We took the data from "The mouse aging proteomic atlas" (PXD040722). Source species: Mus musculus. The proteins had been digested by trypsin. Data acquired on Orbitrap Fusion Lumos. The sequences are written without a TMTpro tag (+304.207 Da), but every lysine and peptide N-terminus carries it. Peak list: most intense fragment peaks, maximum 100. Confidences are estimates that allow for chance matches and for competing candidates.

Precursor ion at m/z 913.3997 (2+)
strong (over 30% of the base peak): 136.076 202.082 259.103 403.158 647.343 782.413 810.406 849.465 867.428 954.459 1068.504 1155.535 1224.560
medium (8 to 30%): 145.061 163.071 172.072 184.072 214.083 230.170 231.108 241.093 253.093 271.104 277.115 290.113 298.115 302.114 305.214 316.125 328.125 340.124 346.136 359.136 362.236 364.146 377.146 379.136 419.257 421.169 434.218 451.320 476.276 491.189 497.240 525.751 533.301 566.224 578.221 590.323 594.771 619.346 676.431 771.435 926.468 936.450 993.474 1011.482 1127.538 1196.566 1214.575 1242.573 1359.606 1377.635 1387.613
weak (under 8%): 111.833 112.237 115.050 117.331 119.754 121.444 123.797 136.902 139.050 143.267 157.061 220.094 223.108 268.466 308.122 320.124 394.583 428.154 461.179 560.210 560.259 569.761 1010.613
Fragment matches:
| m/z | ion |
|---|---|
| 163.071 | y2 +GS |
| 220.094 | y3 +G |
| 277.115 | y4 +G |
| 364.146 | y5 +S |
| 421.169 | y6 +G |
| 362.236 | b1 +G |
| 419.257 | b2 +G |
| 476.276 | b3 +G |
| 533.301 | b4 +G |
| 590.323 | b5 +G |
| 647.343 | b6 +G |
| 810.406 | b7 +Y |
| 867.428 | b8 +G |
| 954.459 | b9 +S |
| 1011.482 | b10 +G |
| 1068.504 | b11 +G |
| 1155.535 | b12 +S |
| 1242.573 | b13 +S |
| 145.061 | y2-H2O |
| 202.082 | y3-H2O |
| 259.103 | y4-H2O |
| 346.136 | y5-H2O |
| 403.158 | y6-H2O |
| 566.224 | y7-H2O |
| 936.450 | b9-H2O |
| 993.474 | b10-H2O |
| 1224.560 | b13-H2O |
| 1387.613 | b14-H2O |
| 619.346 | a6 |
| 782.413 | a7 |
| 926.468 | a9 |
| 1127.538 | a12 |
| 1214.575 | a13 |
| 115.050 | GG internal |
| 172.072 | GGG internal |
| 290.113 | YGS-H2O internal |
| 308.122 | YGS internal |
| 136.076 | Imm-Y |
| 305.214 | tag ion |
Possible peptides:
* GGGGGGYGSGGSSYGSGGGS (confident)
Formula: C67[13C]7H109N21[15N]2O31
Calculated mass: 1824.7835 Da
Precursor mass error: +0.7 ppm
Bond coverage: 18 of 19
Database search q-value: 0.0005
Source protein: Keratin, type II cytoskeletal 1 (KRT1, P04264)
Precursor neutral mass: 1824.785 Da
Termini: one end was not made by the enzyme
Residues the ladder does not order: G19-S20